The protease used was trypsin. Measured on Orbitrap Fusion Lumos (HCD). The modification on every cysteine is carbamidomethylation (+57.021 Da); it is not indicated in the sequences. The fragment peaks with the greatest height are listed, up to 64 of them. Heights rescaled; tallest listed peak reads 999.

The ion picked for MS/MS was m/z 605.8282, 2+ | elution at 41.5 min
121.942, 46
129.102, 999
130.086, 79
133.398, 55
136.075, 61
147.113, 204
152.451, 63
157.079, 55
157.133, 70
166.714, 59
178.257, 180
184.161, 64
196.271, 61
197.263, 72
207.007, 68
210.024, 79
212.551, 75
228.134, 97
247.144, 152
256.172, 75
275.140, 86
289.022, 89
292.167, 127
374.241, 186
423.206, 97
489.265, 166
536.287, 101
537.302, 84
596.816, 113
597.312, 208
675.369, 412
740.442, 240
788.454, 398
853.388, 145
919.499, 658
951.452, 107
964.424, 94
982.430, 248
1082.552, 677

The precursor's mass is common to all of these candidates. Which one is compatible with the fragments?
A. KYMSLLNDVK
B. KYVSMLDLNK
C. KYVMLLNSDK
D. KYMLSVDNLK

Answer: D, KYMLSVDNLK. How many b and y ions match? 6 for A, 6 for B, 4 for C and 11 for D.

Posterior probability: 0.99
Matched peaks: 129.102 -> y_1-H2O+, 1082.552 -> y_9+, 919.499 -> y_8+, 675.369 -> y_6+, 788.454 -> y_7+, 597.312 -> parent-NH3++, 147.113 -> y_1+, 374.241 -> y_3+, 489.265 -> y_4+, 292.167 -> b_2+, 596.816 -> parent-H2O++, 951.452 -> b_8+, 536.287 -> b_4+, 423.206 -> b_3+, 228.134 -> int. NL, 275.140 -> b_2-NH3+, 130.086 -> y_1-NH3+, 136.075 -> imm(Y)